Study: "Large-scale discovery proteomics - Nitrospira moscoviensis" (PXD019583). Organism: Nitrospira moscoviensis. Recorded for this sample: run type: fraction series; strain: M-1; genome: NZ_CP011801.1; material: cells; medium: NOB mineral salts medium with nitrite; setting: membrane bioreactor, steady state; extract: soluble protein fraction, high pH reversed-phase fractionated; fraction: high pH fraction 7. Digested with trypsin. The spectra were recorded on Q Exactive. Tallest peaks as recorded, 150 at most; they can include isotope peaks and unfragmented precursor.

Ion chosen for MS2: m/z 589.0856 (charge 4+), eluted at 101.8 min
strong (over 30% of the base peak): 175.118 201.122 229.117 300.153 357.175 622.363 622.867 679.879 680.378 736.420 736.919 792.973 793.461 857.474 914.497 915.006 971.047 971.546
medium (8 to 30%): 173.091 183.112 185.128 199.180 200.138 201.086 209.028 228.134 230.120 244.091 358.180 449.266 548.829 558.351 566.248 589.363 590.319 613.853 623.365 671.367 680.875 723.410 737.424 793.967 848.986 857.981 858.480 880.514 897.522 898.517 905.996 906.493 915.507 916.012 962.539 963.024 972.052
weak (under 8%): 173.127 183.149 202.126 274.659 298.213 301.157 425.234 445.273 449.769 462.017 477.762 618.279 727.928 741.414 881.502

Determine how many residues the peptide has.
Its length is 20 residues.

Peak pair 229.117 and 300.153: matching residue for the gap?
Between the peaks lies a gap of 71.036, matching alanine (A), for which the residue mass is 71.037.

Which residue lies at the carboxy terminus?
Residue: arginine (R).

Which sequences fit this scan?
- VEAILNEILDFAKPLELNRR (0.99)

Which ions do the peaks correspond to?
175.118 y1, 558.351 y4, 897.522 y7, 449.266 y7^2, 548.829 y9^2, 622.363 y10^2, 679.879 y11^2, 736.420 y12^2, 792.973 y13^2, 857.474 y14^2, 914.497 y15^2, 971.047 y16^2, 229.117 b2, 300.153 b3, 613.853 y10-17^2, 671.367 y11-17^2, 905.996 y15-17^2, 962.539 y16-17^2, 201.122 a2, 173.091 internal EA-28, 185.128 internal AI, 200.138 internal AK, 201.086 internal EA, 228.134 internal LN, 244.091 internal NE, 298.213 internal AIL, 357.175 internal LNE, 723.410 internal PLELNR, 202.126 a2+i, 230.120 b2+i, 301.157 b3+i, 358.180 internal LNE+i, 449.769 y7^2+i, 622.867 y10^2+i, 623.365 y10^2+2i, 680.378 y11^2+i, 680.875 y11^2+2i, 736.919 y12^2+i, 737.424 y12^2+2i, 857.981 y14^2+i, 858.480 y14^2+2i, 906.493 y15-17^2+i, 915.006 y15^2+i, 915.507 y15^2+2i, 916.012 y15^2+3i, 971.546 y16^2+i, 972.052 y16^2+2i

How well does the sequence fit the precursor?
Calc. m/z 589.0864, error -1.4 ppm.

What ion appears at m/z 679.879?
For m/z 679.879, the assignment is y11^2: the last 11 residues (DFAKPLELNRR), charge 2+.

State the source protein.
histidine kinase (NITMOv2_0569, A0A0K2G7U8), residues 441 to 460.

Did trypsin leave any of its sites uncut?
Yes, 1: after R19.